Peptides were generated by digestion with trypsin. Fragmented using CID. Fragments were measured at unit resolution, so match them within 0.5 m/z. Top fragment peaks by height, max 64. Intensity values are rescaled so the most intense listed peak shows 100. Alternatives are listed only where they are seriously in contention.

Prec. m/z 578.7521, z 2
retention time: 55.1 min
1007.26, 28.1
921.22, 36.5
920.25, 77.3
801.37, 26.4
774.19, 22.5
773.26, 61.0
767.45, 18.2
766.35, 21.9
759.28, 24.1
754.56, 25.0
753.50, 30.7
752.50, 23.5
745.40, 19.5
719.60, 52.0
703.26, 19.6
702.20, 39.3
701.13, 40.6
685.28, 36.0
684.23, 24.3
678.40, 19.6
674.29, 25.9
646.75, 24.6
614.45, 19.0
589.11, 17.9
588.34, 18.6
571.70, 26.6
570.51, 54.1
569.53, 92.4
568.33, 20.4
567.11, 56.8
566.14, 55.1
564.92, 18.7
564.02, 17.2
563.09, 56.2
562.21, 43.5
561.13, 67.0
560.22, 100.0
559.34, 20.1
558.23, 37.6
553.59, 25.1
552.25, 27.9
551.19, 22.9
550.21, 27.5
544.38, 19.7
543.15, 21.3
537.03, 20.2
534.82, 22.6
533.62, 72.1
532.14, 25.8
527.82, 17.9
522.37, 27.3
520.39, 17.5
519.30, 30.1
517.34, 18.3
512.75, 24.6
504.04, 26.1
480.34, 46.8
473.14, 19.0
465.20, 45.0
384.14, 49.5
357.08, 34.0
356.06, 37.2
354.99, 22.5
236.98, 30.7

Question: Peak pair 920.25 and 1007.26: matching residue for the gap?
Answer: A gap of 87.01 fits serine (S), residue mass 87.03.

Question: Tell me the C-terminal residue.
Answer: Residue: methionine (M).

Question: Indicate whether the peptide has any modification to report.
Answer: Negative.

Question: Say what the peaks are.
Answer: 236.98 [y2], 384.14 [y3], 684.23 [y6], 473.14 [b6], 560.22 [b7], 674.29 [b8], 773.26 [b9], 920.25 [b10], 1007.26 [b11], 532.14 [a7], 569.53 [precursor-H2O 2+], 774.19 [b9 isotope], 921.22 [b10 isotope]

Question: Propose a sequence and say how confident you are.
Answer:
1. AGAEGSSNVFSM	99%

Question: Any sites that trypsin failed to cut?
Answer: None were missed.

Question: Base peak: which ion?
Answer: For m/z 560.22, the assignment is b7: the first 7 residues (AGAEGSS), charge 1+.

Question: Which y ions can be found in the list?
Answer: y2, y3 and y6.

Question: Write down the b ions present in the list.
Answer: b6, b7, b8, b9, b10 and b11.